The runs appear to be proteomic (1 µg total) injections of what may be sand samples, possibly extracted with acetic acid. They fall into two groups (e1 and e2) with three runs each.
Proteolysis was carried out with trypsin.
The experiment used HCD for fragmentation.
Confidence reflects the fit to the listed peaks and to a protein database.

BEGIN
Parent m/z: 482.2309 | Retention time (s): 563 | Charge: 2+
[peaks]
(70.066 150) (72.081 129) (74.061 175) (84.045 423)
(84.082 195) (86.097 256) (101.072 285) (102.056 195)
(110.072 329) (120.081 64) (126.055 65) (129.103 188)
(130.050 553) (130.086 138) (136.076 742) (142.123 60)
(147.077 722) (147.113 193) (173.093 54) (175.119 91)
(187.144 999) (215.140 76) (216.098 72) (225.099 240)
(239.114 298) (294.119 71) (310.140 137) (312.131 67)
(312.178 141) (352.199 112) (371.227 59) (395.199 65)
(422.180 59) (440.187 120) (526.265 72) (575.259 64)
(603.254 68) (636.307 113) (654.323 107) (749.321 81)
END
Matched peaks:
ion	m/z
y1 +Q	147.077
y2 +Y	310.140
y6	749.321
b2 +TI	215.140
b5 +SHS	526.265
b6 +Q	654.323
y1-17	130.050
b6-18	636.307
a1	74.061
a2	187.144
internal SQ	216.098
internal SH	225.099
internal SHS-18	294.119
internal SHS	312.131
internal SHSQ	440.187
immonium Q-17	84.045
immonium L/I	86.097
immonium Q	101.072
immonium H	110.072
immonium Y	136.076
Putative IDs: {"TISHSQYQ": 0.95}
Calculated monoisotopic mass: 962.4458 Da
Matched intensity: 70%
Cleavages seen: 4 of 7
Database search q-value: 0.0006
Order not fixed by the main ion series: T1-I2, S3-S5